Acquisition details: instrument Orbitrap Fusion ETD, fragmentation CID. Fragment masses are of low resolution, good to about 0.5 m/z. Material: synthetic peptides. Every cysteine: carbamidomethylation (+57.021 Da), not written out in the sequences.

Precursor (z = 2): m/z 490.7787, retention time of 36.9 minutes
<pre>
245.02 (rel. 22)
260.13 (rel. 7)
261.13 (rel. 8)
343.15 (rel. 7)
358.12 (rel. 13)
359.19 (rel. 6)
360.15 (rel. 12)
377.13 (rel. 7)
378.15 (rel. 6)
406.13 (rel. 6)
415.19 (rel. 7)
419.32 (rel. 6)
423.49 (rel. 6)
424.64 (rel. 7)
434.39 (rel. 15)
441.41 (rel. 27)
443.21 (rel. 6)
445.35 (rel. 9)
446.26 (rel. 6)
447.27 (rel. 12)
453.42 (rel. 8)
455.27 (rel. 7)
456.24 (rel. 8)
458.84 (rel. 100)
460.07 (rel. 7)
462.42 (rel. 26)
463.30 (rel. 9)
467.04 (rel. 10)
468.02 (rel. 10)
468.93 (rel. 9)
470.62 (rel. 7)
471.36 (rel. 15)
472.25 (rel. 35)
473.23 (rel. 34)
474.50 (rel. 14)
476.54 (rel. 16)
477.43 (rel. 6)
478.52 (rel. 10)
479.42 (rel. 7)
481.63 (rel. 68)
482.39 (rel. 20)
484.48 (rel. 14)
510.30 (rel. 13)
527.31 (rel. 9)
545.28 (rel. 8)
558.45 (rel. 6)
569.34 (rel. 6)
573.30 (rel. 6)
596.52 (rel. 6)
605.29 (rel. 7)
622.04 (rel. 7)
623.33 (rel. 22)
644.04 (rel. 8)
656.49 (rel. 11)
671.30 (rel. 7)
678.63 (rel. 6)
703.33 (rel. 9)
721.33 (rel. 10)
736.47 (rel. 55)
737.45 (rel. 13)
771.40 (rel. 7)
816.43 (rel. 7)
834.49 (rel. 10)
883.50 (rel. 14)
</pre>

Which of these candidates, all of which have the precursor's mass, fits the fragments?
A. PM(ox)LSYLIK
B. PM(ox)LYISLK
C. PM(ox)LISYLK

Candidate C: PM(ox)LISYLK.

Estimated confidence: 0.99
Matched peaks:
m/z 481.63: prec-H2O(2+)
m/z 736.47: y6
m/z 623.33: y5
m/z 245.02: b2
m/z 471.36: b4
m/z 883.50: y7
m/z 358.12: b3
m/z 737.45: y6 13C
m/z 510.30: y4
m/z 834.49: b7
m/z 721.33: b6
m/z 703.33: b6-H2O
m/z 605.29: y5-H2O
m/z 260.13: y2
m/z 816.43: b7-H2O